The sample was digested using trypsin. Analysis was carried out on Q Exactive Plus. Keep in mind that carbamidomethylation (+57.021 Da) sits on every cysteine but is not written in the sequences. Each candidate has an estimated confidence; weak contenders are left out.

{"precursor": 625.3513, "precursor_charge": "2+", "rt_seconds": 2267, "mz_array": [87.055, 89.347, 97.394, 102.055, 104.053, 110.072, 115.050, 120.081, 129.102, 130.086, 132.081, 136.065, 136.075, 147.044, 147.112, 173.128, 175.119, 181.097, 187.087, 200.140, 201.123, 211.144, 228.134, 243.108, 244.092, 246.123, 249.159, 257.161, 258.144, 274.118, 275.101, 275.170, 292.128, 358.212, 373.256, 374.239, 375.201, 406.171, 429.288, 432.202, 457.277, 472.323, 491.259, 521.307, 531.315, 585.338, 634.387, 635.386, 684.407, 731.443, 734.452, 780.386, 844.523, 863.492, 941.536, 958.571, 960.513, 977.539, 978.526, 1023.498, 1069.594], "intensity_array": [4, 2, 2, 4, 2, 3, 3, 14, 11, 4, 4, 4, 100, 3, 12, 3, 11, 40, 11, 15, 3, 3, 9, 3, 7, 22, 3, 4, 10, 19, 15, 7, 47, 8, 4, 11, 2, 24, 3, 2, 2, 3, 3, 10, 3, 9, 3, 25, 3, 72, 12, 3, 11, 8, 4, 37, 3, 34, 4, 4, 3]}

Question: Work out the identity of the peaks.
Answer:
87.06 → N immonium
120.08 → F immonium
129.10 → y1-H2O
130.09 → y1-NH3
136.08 → Y immonium
147.11 → y1
200.14 → int(NL-CO)
211.14 → int(LP)
228.13 → int(NL)
243.11 → int(QN)
257.16 → y2-H2O
258.14 → y2-NH3
274.12 → b2-H2O
275.10 → b2-NH3
275.17 → y2
292.13 → b2
358.21 → int(PLF)
374.24 → y3
375.20 → int(FVQ)
406.17 → b3
457.28 → int(PLFV)
521.31 → y4
585.34 → int(PLFVQ)
634.39 → y5
731.44 → y6
844.52 → y7
941.54 → y8-NH3
958.57 → y8
1069.59 → y9-NH3

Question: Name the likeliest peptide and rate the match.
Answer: YQNLPLFVQK, probability 99%
Probable co-eluting peptide: SWNEVYVVVR (2+), giving y1 175.12, y3 373.26, y4 472.32, y5 635.39, y6 734.45, y7 863.49, y8 977.54